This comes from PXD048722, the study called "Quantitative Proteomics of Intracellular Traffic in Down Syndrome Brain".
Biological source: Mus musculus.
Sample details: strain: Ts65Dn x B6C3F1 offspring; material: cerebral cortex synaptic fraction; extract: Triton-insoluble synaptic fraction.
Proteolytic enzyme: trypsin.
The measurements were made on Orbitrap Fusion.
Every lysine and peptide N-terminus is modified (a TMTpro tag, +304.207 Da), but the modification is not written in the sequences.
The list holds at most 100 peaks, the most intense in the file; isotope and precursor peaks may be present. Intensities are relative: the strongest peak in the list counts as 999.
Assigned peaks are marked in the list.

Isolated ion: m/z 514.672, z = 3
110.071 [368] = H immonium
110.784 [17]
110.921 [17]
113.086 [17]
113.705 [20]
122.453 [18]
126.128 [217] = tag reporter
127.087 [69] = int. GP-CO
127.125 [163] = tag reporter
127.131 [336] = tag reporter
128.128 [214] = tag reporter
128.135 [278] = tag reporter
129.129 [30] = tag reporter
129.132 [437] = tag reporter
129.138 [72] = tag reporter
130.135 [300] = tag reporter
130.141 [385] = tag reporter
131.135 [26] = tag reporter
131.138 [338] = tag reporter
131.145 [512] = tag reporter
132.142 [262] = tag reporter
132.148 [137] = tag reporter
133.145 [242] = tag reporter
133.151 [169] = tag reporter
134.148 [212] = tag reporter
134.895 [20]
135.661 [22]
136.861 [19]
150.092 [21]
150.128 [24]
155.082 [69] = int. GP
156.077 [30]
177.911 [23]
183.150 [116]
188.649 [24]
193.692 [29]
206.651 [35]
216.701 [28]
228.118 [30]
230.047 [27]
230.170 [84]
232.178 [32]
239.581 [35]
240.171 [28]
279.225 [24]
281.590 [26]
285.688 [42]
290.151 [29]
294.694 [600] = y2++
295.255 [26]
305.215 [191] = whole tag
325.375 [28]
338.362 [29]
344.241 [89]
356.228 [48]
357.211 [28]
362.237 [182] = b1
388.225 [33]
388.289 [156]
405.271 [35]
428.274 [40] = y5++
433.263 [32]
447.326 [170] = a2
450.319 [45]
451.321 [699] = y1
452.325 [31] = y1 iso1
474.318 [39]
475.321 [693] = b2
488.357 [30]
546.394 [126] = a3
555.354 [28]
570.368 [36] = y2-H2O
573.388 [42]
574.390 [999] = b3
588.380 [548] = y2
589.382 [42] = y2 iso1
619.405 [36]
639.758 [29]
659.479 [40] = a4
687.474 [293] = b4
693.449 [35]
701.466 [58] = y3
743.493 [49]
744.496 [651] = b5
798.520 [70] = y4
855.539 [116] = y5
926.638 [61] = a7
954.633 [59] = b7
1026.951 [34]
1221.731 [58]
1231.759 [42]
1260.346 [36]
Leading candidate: GLVLGPIHK - 99%
Matched intensity: 85% | Bonds covered: 8 of 8 | Taxon: Mus musculus | Observed mass: 1540.994 Da